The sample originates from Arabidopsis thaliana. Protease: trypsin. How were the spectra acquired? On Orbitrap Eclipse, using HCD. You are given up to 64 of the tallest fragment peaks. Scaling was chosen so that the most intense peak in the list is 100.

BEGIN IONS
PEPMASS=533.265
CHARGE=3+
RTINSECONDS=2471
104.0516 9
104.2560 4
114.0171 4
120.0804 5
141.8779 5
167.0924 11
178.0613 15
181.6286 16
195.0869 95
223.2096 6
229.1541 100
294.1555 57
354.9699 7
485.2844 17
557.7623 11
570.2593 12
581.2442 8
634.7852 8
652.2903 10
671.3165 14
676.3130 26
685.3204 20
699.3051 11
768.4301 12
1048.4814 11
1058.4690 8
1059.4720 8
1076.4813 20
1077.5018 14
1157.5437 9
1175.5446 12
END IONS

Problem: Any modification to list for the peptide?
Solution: No, none.

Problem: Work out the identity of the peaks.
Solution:
| m/z | ion |
|---|---|
| 229.1541 | y2 +PL |
| 768.4301 | y7 |
| 1157.5437 | y10 +EEM |
| 195.0869 | b2 +GH |
| 294.1555 | b3 +V |
| 570.2593 | b5 +FE |
| 699.3051 | b6 +E |
| 557.7623 | b9++ +MQR |
| 634.7852 | b11++ +PG |
| 685.3204 | b12++ +T |
| 676.3130 | b12-H2O++ |
| 167.0924 | a2 |
| 104.0516 | imm M |
| 120.0804 | imm F |

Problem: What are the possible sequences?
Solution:
#1 GHVFEEMQRPGTPL (confidence 99%)

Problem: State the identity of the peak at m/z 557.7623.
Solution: The ion b9++ accounts for m/z 557.7623: the first 9 residues (GHVFEEMQR), charge 2+.